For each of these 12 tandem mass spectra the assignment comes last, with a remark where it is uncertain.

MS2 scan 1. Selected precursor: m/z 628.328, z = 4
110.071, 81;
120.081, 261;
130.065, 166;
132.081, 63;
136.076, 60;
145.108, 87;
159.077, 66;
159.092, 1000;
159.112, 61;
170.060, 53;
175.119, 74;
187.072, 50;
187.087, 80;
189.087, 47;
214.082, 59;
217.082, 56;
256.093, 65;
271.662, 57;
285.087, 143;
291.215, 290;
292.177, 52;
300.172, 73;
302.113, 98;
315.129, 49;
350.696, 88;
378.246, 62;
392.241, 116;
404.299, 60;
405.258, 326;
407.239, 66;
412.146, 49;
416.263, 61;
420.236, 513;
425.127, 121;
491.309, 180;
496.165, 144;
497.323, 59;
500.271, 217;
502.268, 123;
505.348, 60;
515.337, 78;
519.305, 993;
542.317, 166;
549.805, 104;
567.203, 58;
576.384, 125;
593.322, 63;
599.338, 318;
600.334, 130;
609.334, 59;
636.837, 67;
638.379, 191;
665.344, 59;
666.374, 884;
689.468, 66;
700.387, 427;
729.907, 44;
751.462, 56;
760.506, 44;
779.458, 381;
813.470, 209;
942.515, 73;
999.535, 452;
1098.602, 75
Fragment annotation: y1 +K[iTRAQ4plex] 291.215, y2 +N 405.258, y3 +H 542.317, y3 2+ 271.662, y4 +G 599.338, y4 2+ 300.172, y5 +T 700.387, y5 2+ 350.696, y6 +I 813.470, y6 2+ 407.239, y7 +E 942.515, y8 +G 999.535, y8 2+ 500.271, y9 +V 1098.602, y9 2+ 549.805, y10 2+ +S 593.322, y11 2+ +S 636.837, y12 2+ +G 665.344, b1 +[iTRAQ4plex]-F 292.177, b3 +GA 420.236, b4 +V 519.305, b5 +F 666.374, b6 +L 779.458, a3 392.241, a4 491.309, a5 638.379, a6 751.462, TG internal 159.077, GE internal 187.072, DT-CO internal 189.087, DT internal 217.082, WD internal 302.113, imm. H 110.071, imm. F 120.081, imm. W 159.092, whole tag 145.108
Putative IDs:
1. [iTRAQ4plex]-FGAVFLWDTGSSVGEITGHNK[iTRAQ4plex] 99%
Cleavages seen: 17 of 20 | Protein: WD repeat-containing protein 1 (Wdr1, O88342) | Stretches of unproven order: G2-A3, W7-T9

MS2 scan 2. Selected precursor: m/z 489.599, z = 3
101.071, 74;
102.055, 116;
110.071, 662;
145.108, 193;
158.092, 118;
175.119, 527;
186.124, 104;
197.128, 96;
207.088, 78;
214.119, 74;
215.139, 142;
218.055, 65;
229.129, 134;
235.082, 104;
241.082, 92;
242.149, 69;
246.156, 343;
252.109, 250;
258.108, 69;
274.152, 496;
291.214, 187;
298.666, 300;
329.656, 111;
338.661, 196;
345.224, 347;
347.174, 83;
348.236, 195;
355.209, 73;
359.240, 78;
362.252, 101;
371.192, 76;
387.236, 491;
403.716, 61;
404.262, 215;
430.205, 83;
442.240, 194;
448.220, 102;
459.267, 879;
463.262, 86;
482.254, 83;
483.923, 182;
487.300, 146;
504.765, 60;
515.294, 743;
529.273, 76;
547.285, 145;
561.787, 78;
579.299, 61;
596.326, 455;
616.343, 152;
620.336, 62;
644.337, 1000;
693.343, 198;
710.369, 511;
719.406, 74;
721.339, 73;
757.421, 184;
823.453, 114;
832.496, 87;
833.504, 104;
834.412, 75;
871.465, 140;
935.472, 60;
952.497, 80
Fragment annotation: y1 +R 175.119, y2 +A 246.156, y3 +V 345.224, y4 +N 459.267, y5 +H 596.326, y5 2+ 298.666, y6 +N 710.369, y7 +I 823.453, y8 +E 952.497, b1 +[iTRAQ4plex]-E 274.152, b2 +I 387.236, b3 +Q 515.294, b4 +E 644.337, b5 +I 757.421, b6 +N 871.465, b7 2+ +H 504.765, b8 2+ +N 561.787, y1-NH3 158.092, y2-NH3 229.129, y4-NH3 442.240, y5-NH3 579.299, y6-NH3 693.343, y6-NH3 2+ 347.174, y7-NH3 2+ 403.716, y8-NH3 935.472, a2 359.240, a3 487.300, a4 616.343, precursor-NH3 3+ 483.923, NV-CO internal 186.124, NV internal 214.119, IQ internal 242.149, NH internal 252.109, QE internal 258.108, IQE internal 371.192, imm. Q 101.071, imm. E 102.055, imm. H 110.071, whole tag 145.108
Putative IDs:
1. [iTRAQ4plex]-EIQEINHNVAR 99%
Cleavages seen: 10 of 10 | Protein: Tektin-1 (Tekt1, Q9DAJ2) | Stretches of unproven order: none

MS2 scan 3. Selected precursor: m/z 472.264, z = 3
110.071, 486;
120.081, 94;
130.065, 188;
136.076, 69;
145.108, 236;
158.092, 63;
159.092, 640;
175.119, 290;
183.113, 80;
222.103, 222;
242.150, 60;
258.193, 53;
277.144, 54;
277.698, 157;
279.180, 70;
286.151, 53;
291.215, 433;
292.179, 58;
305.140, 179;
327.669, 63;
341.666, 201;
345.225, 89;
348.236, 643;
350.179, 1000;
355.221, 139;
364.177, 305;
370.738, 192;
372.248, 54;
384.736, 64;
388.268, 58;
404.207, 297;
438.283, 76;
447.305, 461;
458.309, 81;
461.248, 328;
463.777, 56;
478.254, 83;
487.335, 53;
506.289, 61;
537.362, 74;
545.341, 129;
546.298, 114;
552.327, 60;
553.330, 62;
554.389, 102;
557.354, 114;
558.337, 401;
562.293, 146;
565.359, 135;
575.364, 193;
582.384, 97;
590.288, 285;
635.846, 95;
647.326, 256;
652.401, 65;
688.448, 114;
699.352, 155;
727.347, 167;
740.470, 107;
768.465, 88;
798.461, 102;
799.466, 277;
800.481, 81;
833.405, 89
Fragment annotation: y1 +R 175.119, y4 +GTQ 461.248, y5 +W 647.326, y6 +W 833.405, b2 +[iTRAQ4plex]-AR 372.248, b4 +PI 582.384, b5 +W 768.465, b5 2+ 384.736, b7 2+ +WG 506.289, y1-NH3 158.092, y2-NH3 286.151, b2-NH3 355.221, b4-NH3 565.359, a4 554.389, a5 740.470, imm. W 159.092, whole tag 145.108
Putative IDs:
1. [iTRAQ4plex]-ARPIWWGTQR 99%
Cleavages seen: 6 of 9 | Protein: NAD(P)H-hydrate epimerase (Naxe, Q8K4Z3) | Stretches of unproven order: A1-R2, P3-I4, T8-Q9

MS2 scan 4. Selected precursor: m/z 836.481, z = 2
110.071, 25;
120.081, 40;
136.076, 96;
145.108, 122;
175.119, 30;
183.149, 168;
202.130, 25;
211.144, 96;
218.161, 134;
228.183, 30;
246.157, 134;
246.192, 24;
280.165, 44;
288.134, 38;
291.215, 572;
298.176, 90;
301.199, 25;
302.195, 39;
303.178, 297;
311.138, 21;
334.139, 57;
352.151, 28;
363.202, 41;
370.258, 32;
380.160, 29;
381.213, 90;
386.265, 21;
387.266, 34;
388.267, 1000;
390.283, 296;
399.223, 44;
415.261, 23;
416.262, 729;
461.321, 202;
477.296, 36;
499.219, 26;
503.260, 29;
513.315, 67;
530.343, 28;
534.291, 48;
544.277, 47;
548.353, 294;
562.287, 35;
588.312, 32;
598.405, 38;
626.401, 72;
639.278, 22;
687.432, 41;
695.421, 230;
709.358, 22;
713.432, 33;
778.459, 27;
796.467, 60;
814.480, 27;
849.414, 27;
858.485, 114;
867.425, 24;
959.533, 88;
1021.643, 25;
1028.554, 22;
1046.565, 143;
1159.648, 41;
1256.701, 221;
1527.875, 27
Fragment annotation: y1 +K[iTRAQ4plex] 291.215, y2 +V 390.283, y3 +A 461.321, y4 +S 548.353, y5 +F 695.421, y6 +Y 858.485, y7 +T 959.533, y8 +S 1046.565, y9 +L 1159.648, y10 +P 1256.701, b1 +[iTRAQ4plex]-T 246.157, b2 +G 303.178, b3 +L 416.262, b4 +P 513.315, b5 +L 626.401, b6 +S 713.432, b7 +T 814.480, y4-H2O 530.343, y8-H2O 1028.554, b7-H2O 796.467, a1 218.161, a3 388.267, a5 598.405, LP-CO internal 183.149, LP internal 211.144, PLS-H2O internal 280.165, PLS internal 298.176, YF internal 311.138, STY-H2O internal 334.139, STY internal 352.151, PLST internal 399.223, STYF internal 499.219, PLSTY internal 562.287, PLSTYF internal 709.358, imm. F 120.081, imm. Y 136.076, whole tag 145.108
Putative IDs:
1. [iTRAQ4plex]-TGLPLSTYFSAVK[iTRAQ4plex] 50%
2. [iTRAQ4plex]-TGLPISTYFSAVK[iTRAQ4plex] 50%
These differ only by I and L, which have the same mass.

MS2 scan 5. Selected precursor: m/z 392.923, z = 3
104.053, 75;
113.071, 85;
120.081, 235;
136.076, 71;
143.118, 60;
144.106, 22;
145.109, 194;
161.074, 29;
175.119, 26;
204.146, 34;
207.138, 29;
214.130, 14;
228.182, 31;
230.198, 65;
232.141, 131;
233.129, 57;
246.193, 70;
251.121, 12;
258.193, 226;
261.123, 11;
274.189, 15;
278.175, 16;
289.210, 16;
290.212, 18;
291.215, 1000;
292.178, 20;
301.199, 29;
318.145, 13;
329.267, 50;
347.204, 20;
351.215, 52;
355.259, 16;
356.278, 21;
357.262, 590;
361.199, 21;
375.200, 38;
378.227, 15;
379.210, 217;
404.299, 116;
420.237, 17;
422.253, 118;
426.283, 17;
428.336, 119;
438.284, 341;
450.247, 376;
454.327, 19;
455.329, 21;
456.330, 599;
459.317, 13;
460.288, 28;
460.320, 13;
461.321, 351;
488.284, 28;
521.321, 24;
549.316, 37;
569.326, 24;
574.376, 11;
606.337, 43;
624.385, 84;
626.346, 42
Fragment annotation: y1 +K[iTRAQ4plex] 291.215, y2 +L 404.299, y3 +G 461.321, y4 +Y 624.385, y7 2+ +VVP 460.288, b1 +[iTRAQ4plex]-L 258.193, b2 +V 357.262, b3 +V 456.330, y1-NH3 274.189, a1 230.198, a2 329.267, a3 428.336, PY-CO internal 233.129, PY internal 261.123, PYG internal 318.145, imm. Y 136.076, whole tag 145.109
Putative IDs:
1. [iTRAQ4plex]-LVVPYGLK[iTRAQ4plex] 99%
Cleavages seen: 7 of 7 | Protein: Calcium-binding tyrosine phosphorylation-regulated protein (Cabyr, Q9D424) | Stretches of unproven order: none

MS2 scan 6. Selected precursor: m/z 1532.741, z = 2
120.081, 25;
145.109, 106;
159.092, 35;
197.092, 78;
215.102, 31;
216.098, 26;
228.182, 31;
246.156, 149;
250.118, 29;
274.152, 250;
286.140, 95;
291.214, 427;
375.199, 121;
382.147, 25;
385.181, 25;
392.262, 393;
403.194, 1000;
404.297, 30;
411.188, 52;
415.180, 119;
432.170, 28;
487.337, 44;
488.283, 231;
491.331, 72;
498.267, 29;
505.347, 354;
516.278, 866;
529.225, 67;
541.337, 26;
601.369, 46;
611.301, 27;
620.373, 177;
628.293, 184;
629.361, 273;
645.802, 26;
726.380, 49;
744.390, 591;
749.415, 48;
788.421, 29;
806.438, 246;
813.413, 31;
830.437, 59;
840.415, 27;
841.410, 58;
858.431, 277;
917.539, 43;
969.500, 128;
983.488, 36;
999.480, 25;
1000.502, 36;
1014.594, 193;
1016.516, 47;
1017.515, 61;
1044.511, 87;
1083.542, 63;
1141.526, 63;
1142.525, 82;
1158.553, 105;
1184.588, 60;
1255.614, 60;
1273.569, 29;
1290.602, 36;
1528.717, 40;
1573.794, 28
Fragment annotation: y1 +K[iTRAQ4plex] 291.214, y2 +L 404.297, y3 +S 491.331, y7 917.539, y8 +P 1014.594, y13 1573.794, b2 +[Acetyl]-TA 215.102, b3 +A 286.140, b4 +E 415.180, b5 +N 529.225, b6 +V 628.293, b2-H2O 197.092, whole tag 145.109
Putative IDs:
1. [Acetyl]-TAAENVC[Carbamidomethyl]YTLINVPMDSEPPSEISLK[iTRAQ4plex] 85%
2. other 15%
Cleavages seen: 11 of 25 | Protein: Coatomer subunit beta (Copb1, Q9JIF7) | Stretches of unproven order: T1-A2, C7-V13, P14-E18, P20-I23

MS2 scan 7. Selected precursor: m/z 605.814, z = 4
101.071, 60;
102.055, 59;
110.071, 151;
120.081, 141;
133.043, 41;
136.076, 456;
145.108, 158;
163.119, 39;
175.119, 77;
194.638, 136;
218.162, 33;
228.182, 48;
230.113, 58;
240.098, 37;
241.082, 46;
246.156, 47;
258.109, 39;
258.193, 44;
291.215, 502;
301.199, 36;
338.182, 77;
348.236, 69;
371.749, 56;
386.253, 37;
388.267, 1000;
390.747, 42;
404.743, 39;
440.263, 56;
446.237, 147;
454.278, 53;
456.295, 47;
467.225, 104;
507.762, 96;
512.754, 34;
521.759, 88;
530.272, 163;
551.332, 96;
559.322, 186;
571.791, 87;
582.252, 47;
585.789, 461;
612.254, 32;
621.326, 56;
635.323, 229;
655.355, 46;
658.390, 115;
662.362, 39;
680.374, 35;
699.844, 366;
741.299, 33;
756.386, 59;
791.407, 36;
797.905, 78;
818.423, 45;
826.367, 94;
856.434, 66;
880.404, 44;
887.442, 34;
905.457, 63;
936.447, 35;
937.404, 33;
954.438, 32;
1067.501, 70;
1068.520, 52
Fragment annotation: y1 +K[iTRAQ4plex] 291.215, y2 +P 388.267, y2 2+ 194.638, y3 +Y 551.332, y4 +E 680.374, b1 +[iTRAQ4plex]-T 246.156, b3 +AE 446.237, b4 +L 559.322, b5 +V 658.390, b6 +C[Carbamidomethyl] 818.423, b7 +S 905.457, b8 2+ +H 521.759, b9 2+ +Q 585.789, b10 2+ +V 635.323, b11 2+ +E 699.844, b12 2+ +L 756.386, y4-H2O 662.362, y5-NH3 791.407, b7-H2O 887.442, b8-H2O 2+ 512.754, b13-H2O 2+ 797.905, a1 218.162, TQ internal 230.113, QE-H2O internal 240.098, QE internal 258.109, imm. Q 101.071, imm. E 102.055, imm. H 110.071, imm. C(cam) 133.043, imm. Y 136.076, whole tag 145.108
Putative IDs:
1. [iTRAQ4plex]-TAELVC[Carbamidomethyl]SHQVELTQEYPK[iTRAQ4plex] 99%
Cleavages seen: 15 of 17 | Protein: Glycerol kinase 2 (Gk2, Q9WU65) | Stretches of unproven order: A2-E3, T13-Q14

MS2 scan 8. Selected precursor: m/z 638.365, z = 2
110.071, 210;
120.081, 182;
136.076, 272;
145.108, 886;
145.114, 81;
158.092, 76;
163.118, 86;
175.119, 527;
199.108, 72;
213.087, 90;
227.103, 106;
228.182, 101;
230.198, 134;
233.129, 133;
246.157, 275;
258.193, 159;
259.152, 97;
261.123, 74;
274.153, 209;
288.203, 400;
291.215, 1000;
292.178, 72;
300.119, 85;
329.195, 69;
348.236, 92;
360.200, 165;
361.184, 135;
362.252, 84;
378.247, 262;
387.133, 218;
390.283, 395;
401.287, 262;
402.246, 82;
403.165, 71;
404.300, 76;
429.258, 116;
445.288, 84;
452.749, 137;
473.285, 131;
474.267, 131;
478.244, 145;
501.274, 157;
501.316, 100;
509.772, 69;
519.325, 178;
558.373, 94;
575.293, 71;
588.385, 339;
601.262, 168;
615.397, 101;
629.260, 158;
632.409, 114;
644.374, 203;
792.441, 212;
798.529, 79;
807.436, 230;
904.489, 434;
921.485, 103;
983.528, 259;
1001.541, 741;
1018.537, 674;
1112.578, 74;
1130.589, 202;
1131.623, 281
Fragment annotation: y1 +K[iTRAQ4plex] 291.215, y2 +V 390.283, y3 +E 519.325, y4 +L 632.409, y5 +C[Carbamidomethyl] 792.441, y6 +E 921.485, y7 +P 1018.537, y7 2+ 509.772, b1 +[iTRAQ4plex]-L 258.193, y3-H2O 501.316, a1 230.198, PEC[Carbamidomethyl] internal 387.133, EC[Carbamidomethyl]L internal 403.165, PEC[Carbamidomethyl]LE internal 629.260, whole tag 145.108
Putative IDs:
1. [iTRAQ4plex]-LPEC[Carbamidomethyl]LEVK[iTRAQ4plex] 99%
Cleavages seen: 7 of 7 | Stretches of unproven order: none

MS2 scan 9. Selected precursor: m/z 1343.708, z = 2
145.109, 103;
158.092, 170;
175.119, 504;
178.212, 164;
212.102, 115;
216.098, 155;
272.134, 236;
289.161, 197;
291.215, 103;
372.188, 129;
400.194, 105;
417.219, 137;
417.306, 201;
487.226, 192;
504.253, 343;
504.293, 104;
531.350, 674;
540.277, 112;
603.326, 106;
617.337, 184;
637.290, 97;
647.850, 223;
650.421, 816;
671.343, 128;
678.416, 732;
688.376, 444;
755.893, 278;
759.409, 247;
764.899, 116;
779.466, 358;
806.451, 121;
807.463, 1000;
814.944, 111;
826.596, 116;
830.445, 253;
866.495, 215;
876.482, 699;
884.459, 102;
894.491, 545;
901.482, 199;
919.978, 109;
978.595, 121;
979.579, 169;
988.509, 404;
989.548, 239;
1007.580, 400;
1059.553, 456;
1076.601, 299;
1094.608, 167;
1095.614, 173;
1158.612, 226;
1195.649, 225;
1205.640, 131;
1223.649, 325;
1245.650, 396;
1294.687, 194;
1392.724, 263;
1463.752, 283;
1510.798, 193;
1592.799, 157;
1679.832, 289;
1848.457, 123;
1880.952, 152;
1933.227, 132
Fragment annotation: y1 +R 175.119, y2 +N 289.161, y3 +Q 417.219, y4 +S 504.253, y5 +L 617.337, y6 +A 688.376, y7 +A 759.409, y8 +A 830.445, y9 +A 901.482, y10 +S 988.509, y11 +A 1059.553, y12 +V 1158.612, y13 +S 1245.650, y14 +F 1392.724, y15 +A 1463.752, y16 +E 1592.799, y17 +S 1679.832, b1 +[iTRAQ4plex]-K[iTRAQ4plex] 417.306, b2 +N 531.350, b3 +F 678.416, b4 +E 807.463, b5 +S 894.491, b6 +L 1007.580, b7 +S 1094.608, b8 +E 1223.649, b9 +A 1294.687, b11 2+ +FS 764.899, y1-NH3 158.092, y2-NH3 272.134, y3-NH3 400.194, y4-NH3 487.226, y6-NH3 671.343, y9-NH3 884.459, b5-H2O 876.482, b7-H2O 1076.601, b8-H2O 1205.640, b11-H2O 2+ 755.893, b15-H2O 2+ 919.978, a3 650.421, a4 779.466, a5 866.495, a6 979.579, a8 1195.649, SQ internal 216.098, whole tag 145.109, b7 13C 1095.614
Putative IDs:
1. [iTRAQ4plex]-K[iTRAQ4plex]NFESLSEAFSVASAAAALSQNR 99%
Cleavages seen: 22 of 22 | Protein: Dolichyl-diphosphooligosaccharide--protein glycosyltransferase subunit 2 (Rpn2, Q9DBG6) | Stretches of unproven order: none

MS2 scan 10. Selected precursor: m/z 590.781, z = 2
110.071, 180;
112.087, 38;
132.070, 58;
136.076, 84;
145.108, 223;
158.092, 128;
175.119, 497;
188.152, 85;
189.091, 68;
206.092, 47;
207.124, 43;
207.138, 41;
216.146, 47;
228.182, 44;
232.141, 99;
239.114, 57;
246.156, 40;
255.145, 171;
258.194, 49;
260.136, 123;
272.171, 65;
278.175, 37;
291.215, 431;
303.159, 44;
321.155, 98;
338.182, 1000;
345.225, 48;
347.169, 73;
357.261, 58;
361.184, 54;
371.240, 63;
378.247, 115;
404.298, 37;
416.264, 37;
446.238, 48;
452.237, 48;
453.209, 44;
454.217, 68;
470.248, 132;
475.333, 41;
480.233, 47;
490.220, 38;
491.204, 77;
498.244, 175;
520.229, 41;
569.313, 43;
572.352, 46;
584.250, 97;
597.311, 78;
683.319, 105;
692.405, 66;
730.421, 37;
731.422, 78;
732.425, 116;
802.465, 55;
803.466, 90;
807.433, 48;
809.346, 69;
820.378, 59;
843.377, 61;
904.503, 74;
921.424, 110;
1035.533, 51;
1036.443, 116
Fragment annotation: y1 +R 175.119, y2 +Y 338.182, y3 +D 453.209, y4 +M 584.250, y5 +V 683.319, y6 +H 820.378, y7 +T 921.424, b1 +[iTRAQ4plex]-D 260.136, b2 +T 361.184, b3 +H 498.244, b4 +V 597.311, b6 +MD 843.377, y1-NH3 158.092, y2-NH3 321.155, b3-H2O 480.233, a1 232.141, a3 470.248, a4 569.313, TH internal 239.114, imm. H 110.071, imm. R-NH3 112.087, imm. Y 136.076, whole tag 145.108
Putative IDs:
1. [iTRAQ4plex]-DTHVMDYR 99%
Cleavages seen: 7 of 7 | Protein: Proteasome activator complex subunit 2 (Psme2, P97372) | Stretches of unproven order: none

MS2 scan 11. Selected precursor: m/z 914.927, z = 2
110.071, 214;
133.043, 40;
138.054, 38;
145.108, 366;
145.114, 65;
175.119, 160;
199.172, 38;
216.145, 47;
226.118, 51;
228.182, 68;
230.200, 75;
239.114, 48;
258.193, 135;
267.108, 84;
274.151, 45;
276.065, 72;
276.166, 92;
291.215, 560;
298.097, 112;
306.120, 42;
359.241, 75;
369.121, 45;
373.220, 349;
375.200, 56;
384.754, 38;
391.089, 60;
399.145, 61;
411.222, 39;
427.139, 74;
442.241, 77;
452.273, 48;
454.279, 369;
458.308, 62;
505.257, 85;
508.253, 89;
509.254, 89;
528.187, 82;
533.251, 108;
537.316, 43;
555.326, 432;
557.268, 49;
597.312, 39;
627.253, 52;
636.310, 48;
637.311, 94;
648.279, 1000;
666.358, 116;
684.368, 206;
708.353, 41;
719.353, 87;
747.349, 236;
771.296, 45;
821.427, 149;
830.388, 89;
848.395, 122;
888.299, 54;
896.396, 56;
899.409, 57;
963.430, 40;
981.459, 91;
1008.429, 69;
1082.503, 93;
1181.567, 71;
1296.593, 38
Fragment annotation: y1 +K[iTRAQ4plex] 291.215, y2 +Y 454.279, y3 +T 555.326, y4 +E 684.368, y5 +H 821.427, y6 +C[Carbamidomethyl] 981.459, y7 +T 1082.503, y8 +V 1181.567, y9 +D 1296.593, b1 +[iTRAQ4plex]-I 258.193, b2 +D 373.220, b3 +C[Carbamidomethyl] 533.251, b4 +D 648.279, b5 +V 747.349, b6 +T 848.395, b7 +C[Carbamidomethyl] 1008.429, y3-H2O 537.316, y4-H2O 666.358, b6-H2O 830.388, a1 230.200, a3 505.257, a5 719.353, HE-CO internal 239.114, HE internal 267.108, DC[Carbamidomethyl] internal 276.065, C[Carbamidomethyl]H internal 298.097, DC[Carbamidomethyl]D internal 391.089, TC[Carbamidomethyl]H internal 399.145, C[Carbamidomethyl]HE internal 427.139, TC[Carbamidomethyl]HE internal 528.187, imm. H 110.071, imm. C(cam) 133.043, whole tag 145.108
Putative IDs:
1. [iTRAQ4plex]-IDC[Carbamidomethyl]DVTC[Carbamidomethyl]HETYK[iTRAQ4plex] 99%
Cleavages seen: 11 of 11 | Protein: Kunitz-type protease inhibitor 4 (Spint4, Q9D263) | Stretches of unproven order: none

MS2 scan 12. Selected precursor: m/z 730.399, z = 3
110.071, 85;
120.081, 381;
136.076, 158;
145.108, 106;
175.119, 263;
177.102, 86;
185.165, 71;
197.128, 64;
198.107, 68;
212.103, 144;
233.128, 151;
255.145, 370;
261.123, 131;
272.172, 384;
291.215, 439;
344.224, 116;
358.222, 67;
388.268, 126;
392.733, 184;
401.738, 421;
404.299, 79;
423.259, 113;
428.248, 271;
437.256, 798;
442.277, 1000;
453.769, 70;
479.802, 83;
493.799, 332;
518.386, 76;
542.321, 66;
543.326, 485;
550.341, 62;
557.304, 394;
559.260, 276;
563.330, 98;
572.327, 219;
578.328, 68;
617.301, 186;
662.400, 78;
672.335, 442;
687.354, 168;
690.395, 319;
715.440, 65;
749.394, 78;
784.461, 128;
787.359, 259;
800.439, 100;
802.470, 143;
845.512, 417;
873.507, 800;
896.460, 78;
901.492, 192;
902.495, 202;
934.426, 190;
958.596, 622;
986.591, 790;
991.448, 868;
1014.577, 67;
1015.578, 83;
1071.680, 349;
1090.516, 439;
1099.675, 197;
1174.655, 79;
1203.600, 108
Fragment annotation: y1 +R 175.119, y2 +P 272.172, y4 +GI 442.277, y5 +D 557.304, y6 +D 672.335, y7 +D 787.359, y8 +F 934.426, y9 +G 991.448, y10 +V 1090.516, y11 +I 1203.600, y17 2+ 896.460, b5 715.440, b5 2+ 358.222, b6 +S 802.470, b6 2+ 401.738, b7 +A 873.507, b7 2+ 437.256, b8 +L 986.591, b8 2+ 493.799, b9 +I 1099.675, b9 2+ 550.341, y2-NH3 255.145, b6-H2O 784.461, b6-H2O 2+ 392.733, b7-H2O 2+ 428.248, a7 845.512, a8 958.596, a9 1071.680, imm. F 120.081, whole tag 145.108
Putative IDs:
1. [iTRAQ4plex]-RPFGISALIVGFDDDGIPR 99%
Cleavages seen: 14 of 18 | Protein: Proteasome subunit alpha type-8 (Psma8, Q9CWH6) | Stretches of unproven order: R1-P2, F3-I5, G16-I17

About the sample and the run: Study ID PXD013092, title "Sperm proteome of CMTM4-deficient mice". Organism of origin: Mus musculus. Conditions of this sample: material: sperm; itraq mix: Cmtm4 knockout and wild type. Proteins were digested with trypsin. Recorded on Q Exactive.